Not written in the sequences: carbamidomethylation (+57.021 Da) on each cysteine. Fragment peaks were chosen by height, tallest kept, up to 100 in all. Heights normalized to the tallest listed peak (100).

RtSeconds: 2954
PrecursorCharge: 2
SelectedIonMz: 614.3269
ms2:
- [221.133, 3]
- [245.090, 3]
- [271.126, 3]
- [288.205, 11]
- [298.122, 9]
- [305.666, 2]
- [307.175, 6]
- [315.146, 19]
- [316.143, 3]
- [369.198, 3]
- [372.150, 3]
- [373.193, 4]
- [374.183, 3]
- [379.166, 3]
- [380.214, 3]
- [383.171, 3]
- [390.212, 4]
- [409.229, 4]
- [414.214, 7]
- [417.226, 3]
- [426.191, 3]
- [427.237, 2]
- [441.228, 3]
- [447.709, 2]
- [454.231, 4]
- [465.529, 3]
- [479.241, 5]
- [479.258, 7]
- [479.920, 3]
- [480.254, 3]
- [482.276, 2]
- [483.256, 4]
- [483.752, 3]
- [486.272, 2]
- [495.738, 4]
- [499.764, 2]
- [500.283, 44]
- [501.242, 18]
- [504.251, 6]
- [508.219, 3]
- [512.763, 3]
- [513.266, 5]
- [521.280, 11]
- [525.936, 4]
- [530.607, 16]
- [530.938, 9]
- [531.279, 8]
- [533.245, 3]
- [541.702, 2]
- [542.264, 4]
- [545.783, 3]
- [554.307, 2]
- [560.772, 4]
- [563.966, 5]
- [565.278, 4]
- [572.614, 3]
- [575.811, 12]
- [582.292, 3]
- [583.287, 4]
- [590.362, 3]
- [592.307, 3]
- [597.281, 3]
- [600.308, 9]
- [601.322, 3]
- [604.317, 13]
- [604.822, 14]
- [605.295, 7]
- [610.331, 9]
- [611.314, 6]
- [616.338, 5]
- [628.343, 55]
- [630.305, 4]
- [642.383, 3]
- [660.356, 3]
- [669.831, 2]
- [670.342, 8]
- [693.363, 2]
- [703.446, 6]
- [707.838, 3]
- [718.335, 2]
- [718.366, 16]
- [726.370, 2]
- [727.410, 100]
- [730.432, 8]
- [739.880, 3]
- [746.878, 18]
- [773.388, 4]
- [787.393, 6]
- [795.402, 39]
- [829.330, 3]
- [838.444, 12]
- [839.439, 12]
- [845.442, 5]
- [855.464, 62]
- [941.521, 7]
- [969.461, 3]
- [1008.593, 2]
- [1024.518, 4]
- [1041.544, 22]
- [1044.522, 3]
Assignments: y2 288.205, y5-H2O²⁺ 305.666, int WQ 315.146, b3 373.193, int VWQ 414.214, int QPDL 454.231, y4-H2O 482.276, y4-NH3 483.256, y4 500.283, b4 501.242, y8-NH3²⁺ 512.763, y8²⁺ 521.280, b5-H2O 582.292, b5-NH3 583.287, b5 600.308, y5-H2O 610.331, y5-NH3 611.314, y5 628.343, y6 727.410, y7-NH3 838.444, y7 855.464, y8-NH3 1024.518, y8 1041.544
Assignment: SVWQVQPDLR
Est. probability: 0.99
Other contenders: none in contention
Calculated mass: 1226.6408 Da; Precursor mass error: -1.2 ppm; Bond coverage: 6 of 9; Order taken from the database: S1-V2, P7-D8, L9-R10

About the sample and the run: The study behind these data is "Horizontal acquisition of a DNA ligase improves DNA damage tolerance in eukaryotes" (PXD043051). Organism: Adineta vaga. Conditions of this sample: material: whole animal soluble protein extract. Proteins were cut into peptides with trypsin. Instrument used: timsTOF Pro.